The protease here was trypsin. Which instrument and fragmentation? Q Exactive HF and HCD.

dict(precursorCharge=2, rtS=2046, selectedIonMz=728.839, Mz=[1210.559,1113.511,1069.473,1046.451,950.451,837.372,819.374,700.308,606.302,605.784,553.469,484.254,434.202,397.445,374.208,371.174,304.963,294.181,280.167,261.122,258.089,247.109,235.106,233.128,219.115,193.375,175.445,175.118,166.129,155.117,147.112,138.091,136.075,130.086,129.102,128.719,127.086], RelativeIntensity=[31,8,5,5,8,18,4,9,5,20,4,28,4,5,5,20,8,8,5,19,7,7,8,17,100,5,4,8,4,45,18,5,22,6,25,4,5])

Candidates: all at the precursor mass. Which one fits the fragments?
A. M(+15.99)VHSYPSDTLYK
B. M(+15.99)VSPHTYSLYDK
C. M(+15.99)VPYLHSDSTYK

C fits best. In terms of matched b and y ions, the counts are 4 for A, 4 for B and 9 for C.

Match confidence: almost certain, 99%
What each peak is: 129.102 (y1-H2O), 130.086 (y1-NH3), 136.075 (immonium Y), 147.112 (y1), 219.115 (a2), 233.128 (int(PY-CO)), 247.109 (b2), 261.122 (int(PY)), 605.784 (y10++), 700.308 (y6), 837.372 (y7), 950.451 (y8), 1046.451 (b9), 1113.511 (y9), 1210.559 (y10)